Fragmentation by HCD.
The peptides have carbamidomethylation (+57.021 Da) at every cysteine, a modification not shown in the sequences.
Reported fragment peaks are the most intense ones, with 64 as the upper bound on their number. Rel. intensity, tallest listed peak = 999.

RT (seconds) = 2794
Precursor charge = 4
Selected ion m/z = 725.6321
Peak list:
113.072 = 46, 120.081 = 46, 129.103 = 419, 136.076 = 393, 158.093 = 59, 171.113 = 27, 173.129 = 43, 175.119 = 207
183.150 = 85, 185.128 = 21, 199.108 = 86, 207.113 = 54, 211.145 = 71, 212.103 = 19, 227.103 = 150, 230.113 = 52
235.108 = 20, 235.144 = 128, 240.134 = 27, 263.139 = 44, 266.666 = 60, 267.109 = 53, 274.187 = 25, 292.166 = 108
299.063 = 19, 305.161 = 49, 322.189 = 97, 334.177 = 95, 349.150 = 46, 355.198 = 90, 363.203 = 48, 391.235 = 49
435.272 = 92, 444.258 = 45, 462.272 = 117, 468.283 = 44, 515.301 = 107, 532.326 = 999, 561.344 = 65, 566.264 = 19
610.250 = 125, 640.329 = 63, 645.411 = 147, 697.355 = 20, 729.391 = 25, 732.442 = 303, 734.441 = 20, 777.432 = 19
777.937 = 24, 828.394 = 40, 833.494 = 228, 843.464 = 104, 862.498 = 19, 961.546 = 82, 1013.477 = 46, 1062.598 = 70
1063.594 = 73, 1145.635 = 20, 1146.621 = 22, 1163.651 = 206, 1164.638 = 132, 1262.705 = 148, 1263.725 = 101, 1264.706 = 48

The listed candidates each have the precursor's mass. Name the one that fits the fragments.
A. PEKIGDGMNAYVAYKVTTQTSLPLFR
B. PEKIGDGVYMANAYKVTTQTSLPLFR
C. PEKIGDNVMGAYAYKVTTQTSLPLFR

Candidate A: PEKIGDGMNAYVAYKVTTQTSLPLFR. Per candidate, the matched b and y ions number 20 for A, 18 for B and 17 for C.

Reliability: high, 99%
Ions assigned: 175.119 = y1 +R, 322.189 = y2 +F, 435.272 = y3 +L, 532.326 = y4 +P, 266.666 = y4^2, 645.411 = y5 +L, 732.442 = y6 +S, 833.494 = y7 +T, 961.546 = y8 +Q, 1062.598 = y9 +T, 1163.651 = y10 +T, 1262.705 = y11 +V, 862.498 = y15^2, 227.103 = b2 +PE, 355.198 = b3 +K, 468.283 = b4 +I, 640.329 = b6 +GD, 697.355 = b7 +G, 828.394 = b8 +M, 1013.477 = b10 +NA, 158.093 = y1-17, 305.161 = y2-17, 515.301 = y4-17, 1145.635 = y10-18, 1146.621 = y10-17, 199.108 = a2, 171.113 = internal IG, 183.150 = internal LP-28, 207.113 = internal AY-28, 211.145 = internal LP, 212.103 = internal TQ-18, 230.113 = internal TQ, 235.108 = internal AY, 235.144 = internal YV-28, 263.139 = internal YV, 292.166 = internal YK, 334.177 = internal AYV, 349.150 = internal NAY, 363.203 = internal AYK, 391.235 = internal YKV, 462.272 = internal VAYK, 120.081 = Imm-F, 136.076 = Imm-Y, 1063.594 = y9 iso1